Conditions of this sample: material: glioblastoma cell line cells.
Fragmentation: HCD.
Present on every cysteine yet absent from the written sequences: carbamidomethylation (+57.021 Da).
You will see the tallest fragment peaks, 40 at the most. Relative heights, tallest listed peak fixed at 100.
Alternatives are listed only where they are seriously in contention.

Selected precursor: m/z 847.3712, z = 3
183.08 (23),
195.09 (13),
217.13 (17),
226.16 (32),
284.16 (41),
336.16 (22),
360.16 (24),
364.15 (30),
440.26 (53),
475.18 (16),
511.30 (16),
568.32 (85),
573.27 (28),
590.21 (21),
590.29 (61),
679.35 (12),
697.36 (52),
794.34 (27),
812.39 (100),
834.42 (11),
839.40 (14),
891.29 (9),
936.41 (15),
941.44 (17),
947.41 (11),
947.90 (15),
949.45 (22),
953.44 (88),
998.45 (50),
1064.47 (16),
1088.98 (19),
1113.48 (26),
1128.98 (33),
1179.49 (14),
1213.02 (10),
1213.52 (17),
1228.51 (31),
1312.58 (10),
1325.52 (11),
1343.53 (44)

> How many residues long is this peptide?
23 amino acid residues.

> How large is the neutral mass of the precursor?
2539.092 Da [(m/z − 1.00728) × 3].

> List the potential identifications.
- [+42.0106]-SAYPKSYNPFDDDGEDEGARPAP (confidence 99%)

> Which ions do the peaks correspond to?
y8 at 812.39 | b8 at 953.44 | y6 at 568.32 | PKSYN internal at 590.29 | y4 at 440.26 | y7 at 697.36 | y10 at 998.45 | y13 at 1343.53 | y3 at 284.16 | b20++ at 1128.98 | PK internal at 226.16 | y12 at 1228.51 | b3 at 364.15 | y15++ at 794.34 | y11 at 1113.48 | PFD internal at 360.16 | b2-H2O at 183.08 | a3 at 336.16 | PFDDD internal at 590.21 | y20++ at 1088.98 | b22++ M+1 at 1213.52 | y9 at 941.44 | y5 at 511.30 | PFDD internal at 475.18 | b8-NH3 at 936.41 | b7 at 839.40 | y7-H2O at 679.35 | y13-H2O at 1325.52 | b22++ at 1213.02 | b11 at 1312.58

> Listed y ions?
y3, y4, y5, y6, y7, y8, y9, y10, y11, y12, y13, y15 and y20.

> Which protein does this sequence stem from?
Synaptosomal-associated protein 29 (SNAP29, O95721), residues 2 to 24.

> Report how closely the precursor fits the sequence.
Calculated m/z: 847.3665; error: +5.6 ppm.